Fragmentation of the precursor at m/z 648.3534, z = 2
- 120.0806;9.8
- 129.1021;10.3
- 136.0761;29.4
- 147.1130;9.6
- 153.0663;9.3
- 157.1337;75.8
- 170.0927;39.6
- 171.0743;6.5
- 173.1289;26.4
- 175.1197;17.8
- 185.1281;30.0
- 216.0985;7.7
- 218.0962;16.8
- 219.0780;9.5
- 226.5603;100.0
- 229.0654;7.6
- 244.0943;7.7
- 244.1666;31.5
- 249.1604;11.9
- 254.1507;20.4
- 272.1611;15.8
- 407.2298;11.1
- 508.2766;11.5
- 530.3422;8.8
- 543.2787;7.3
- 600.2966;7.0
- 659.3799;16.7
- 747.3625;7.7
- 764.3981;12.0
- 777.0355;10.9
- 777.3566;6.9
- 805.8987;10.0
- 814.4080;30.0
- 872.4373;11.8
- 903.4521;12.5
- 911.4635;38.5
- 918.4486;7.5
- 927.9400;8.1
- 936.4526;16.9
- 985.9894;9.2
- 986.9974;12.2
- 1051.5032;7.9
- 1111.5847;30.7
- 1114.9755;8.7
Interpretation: AISIFQQTYPK
Probability correct: 0.99
Also possible: none found
Formula: C61H94N14O17
Theoretical neutral mass: 1294.6921 Da
Share of listed intensity explained: 43%
Bond coverage: 8 of 10
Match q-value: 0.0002
Organism: Fervidobacterium gondwanense
Neutral mass: 1294.692 Da
Explained peaks: 120.0806 (imm(F)), 129.1021 (y(1)-H2O), 136.0761 (imm(Y)), 147.1130 (y(1)), 157.1337 (a(2)), 185.1281 (b(2)), 244.1666 (y(2)), 254.1507 (b(3)-H2O), 272.1611 (b(3)), 407.2298 (y(3)), 508.2766 (y(4)), 747.3625 (y(6)-NH3), 764.3981 (y(6)), 911.4635 (y(7)), 1111.5847 (y(9))

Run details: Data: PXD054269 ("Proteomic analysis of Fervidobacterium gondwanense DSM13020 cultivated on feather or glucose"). This one is from Fervidobacterium gondwanense DSM 13020. Sample conditions: strain: DSM 13020; genome: CP126501. Peptides were generated by digestion with trypsin. The mass spectrometer used for acquisition was Orbitrap Exploris 480.